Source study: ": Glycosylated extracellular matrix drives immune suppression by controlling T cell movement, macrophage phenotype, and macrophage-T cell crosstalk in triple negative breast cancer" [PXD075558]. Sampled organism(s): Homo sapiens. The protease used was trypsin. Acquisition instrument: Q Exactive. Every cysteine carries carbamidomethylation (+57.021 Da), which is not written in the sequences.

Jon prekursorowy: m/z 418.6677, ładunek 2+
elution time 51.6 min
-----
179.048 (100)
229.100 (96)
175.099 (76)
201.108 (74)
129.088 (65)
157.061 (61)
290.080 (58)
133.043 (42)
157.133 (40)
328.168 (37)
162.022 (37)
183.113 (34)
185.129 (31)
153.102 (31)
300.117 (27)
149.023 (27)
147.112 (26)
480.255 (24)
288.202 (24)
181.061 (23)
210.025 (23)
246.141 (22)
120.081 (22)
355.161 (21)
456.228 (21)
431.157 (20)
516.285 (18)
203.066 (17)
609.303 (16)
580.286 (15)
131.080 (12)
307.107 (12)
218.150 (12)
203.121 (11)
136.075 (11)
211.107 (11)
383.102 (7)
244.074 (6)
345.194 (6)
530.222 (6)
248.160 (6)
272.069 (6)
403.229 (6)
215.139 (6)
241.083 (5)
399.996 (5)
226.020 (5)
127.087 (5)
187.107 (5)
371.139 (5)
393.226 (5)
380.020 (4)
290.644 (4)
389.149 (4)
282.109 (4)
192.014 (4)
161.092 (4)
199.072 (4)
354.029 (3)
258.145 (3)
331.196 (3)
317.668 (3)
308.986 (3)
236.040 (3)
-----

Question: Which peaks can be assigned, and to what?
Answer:
179.05	y_1
307.11	y_2
203.07	b_2
300.12	b_3
431.16	b_4
530.22	b_5
290.08	y_2-NH3
389.15	y_3-NH3
282.11	b_3-H2O
133.04	Imm-C(cam)

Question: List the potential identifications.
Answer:
1) SDPMVQC - 0.95